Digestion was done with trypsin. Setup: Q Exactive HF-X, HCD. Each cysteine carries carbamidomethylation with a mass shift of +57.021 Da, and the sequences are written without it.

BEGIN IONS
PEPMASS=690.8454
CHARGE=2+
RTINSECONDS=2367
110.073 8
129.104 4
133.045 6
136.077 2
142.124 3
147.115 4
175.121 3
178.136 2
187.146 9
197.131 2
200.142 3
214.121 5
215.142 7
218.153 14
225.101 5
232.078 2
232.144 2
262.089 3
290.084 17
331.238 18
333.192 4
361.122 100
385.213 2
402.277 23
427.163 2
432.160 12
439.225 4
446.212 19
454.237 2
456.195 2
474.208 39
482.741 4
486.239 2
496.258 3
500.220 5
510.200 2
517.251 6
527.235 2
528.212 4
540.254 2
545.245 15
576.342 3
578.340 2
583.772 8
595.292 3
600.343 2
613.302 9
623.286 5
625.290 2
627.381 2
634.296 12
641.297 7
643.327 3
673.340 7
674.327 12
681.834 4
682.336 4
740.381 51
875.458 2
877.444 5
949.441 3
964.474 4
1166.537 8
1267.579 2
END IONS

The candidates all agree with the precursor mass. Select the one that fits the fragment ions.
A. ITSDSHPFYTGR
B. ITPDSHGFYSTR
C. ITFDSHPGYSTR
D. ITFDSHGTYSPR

A; ITSDSHPFYTGR. Matching the b and y ions to the spectrum gives 17 for A, 7 for B, 6 for C and 6 for D.

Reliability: highly likely, 90%
Fragment annotation:
| m/z | ion |
|---|---|
| 740.381 | y6 |
| 634.296 | y11(2+) |
| 187.146 | a2 |
| 613.302 | a6 |
| 583.772 | y10(2+) |
| 110.073 | immonium H |
| 1166.537 | y10 |
| 641.297 | b6 |
| 215.142 | b2 |
| 877.444 | y7 |
| 623.286 | b6-H2O |
| 682.336 | precursor-H2O(2+) 13C |
| 681.834 | precursor-H2O(2+) |
| 964.474 | y8 |
| 439.225 | y7(2+) |
| 482.741 | y8(2+) |
| 333.192 | y3 |
| 496.258 | y4 |
| 643.327 | y5 |
| 175.121 | y1 |
| 136.077 | immonium Y |
| 427.163 | internal-SDSH |
| 197.131 | b2-H2O |
| 625.290 | y11-H2O(2+) |
| 232.144 | y2 |
| 1267.579 | y11 |
| 540.254 | y9(2+) |